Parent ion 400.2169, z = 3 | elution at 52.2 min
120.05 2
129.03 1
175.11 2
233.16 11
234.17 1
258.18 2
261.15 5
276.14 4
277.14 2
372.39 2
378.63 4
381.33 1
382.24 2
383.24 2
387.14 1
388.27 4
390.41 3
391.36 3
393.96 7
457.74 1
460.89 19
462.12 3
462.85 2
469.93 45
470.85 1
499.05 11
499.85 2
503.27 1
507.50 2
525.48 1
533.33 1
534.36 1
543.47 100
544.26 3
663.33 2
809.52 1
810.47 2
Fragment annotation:
y2 +EK: 276.14
y7^2+: 469.93
y8^2+ +F: 543.47
b2 +LF: 261.15
b3 +E: 390.41
y3-17: 388.27
y7-18^2+: 460.89
a2 or y5^3+: 233.16
Sequence: LFELYKEEK (secure)
Mods: none
Error: +0.6 ppm
Backbone bonds with an ion: 4 of 8
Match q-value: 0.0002
Protein: DUF6398 domain-containing protein (CD630_22580, Q185D3)
Residues: 248-256
Protein's organism: Clostridioides difficile
Precursor neutral mass: 1197.629 Da
Order taken from the database: L4-E7, E8-K9

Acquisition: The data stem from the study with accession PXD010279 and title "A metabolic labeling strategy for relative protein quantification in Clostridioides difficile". The origin of the sample is Clostridioides difficile 630. The study establishes 15N metabolic labeling for relative protein quantification in Clostridioides difficile 630Δerm. Cytosolic proteomes of cells grown in complex medium (BHI) and two minimal media (CDMM, CDCM), harvested in late exponential and early stationary phase in biological triplicates, were spiked with a 15N-labelled heavy standard and compared with label-free quantification (NSAF, LFQ). Sample conditions: strain: 630Δerm; material: cells; extract: cytosolic protein fraction; medium: brain heart infusion (BHI) complex medium; time: late exponential phase; internal standard: 15N-labelled cells grown on 15N-CDCM. The sample was digested using trypsin. MS2 spectra: CID, acquired on LTQ Orbitrap Velos. Low-resolution MS/MS; allow 0.5 m/z on fragment masses.